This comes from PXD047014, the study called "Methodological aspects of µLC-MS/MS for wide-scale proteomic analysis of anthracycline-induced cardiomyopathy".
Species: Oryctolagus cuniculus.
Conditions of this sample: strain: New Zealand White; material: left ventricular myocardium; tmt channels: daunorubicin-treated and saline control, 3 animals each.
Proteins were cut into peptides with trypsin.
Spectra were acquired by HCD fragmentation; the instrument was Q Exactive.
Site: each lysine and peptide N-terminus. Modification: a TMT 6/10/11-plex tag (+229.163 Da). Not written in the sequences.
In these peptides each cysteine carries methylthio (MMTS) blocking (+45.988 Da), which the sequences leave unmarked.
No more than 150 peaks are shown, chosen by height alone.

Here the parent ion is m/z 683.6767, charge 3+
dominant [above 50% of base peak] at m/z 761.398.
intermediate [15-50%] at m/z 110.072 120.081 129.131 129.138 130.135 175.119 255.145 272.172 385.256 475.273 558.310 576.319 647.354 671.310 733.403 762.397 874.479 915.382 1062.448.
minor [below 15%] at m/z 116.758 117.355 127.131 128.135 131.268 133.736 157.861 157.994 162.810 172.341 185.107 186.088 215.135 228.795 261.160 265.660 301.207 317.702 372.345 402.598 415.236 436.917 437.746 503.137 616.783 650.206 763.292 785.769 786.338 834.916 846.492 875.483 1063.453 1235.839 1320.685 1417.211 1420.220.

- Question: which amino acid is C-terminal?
  Arginine [R].

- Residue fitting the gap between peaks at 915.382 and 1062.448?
  The gap equals 147.066 and corresponds to phenylalanine (F), which has a residue mass of 147.068.

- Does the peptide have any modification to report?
  None to report.

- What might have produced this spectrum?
  ASSTANLIFEDCHIPR - 0.99

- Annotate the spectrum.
    761.40 b6
  1062.45 y8
  576.32 b4
  272.17 y2
  647.35 b5
  110.07 imm. H
  671.31 y5
  120.08 imm. F
  915.38 y7
  874.48 b7
  129.13 reporter
  762.40 b6 isotope
  130.14 reporter
  733.40 a6
  129.14 reporter
  385.26 y3
  255.15 y2-NH3
  558.31 b4-H2O
  175.12 y1
  475.27 b3
  1063.45 y8 isotope
  875.48 b7 isotope
  128.14 reporter
  186.09 int. AN
  786.34 y6
  301.21 b1
  846.49 a7
  261.16 int. IF
  127.13 reporter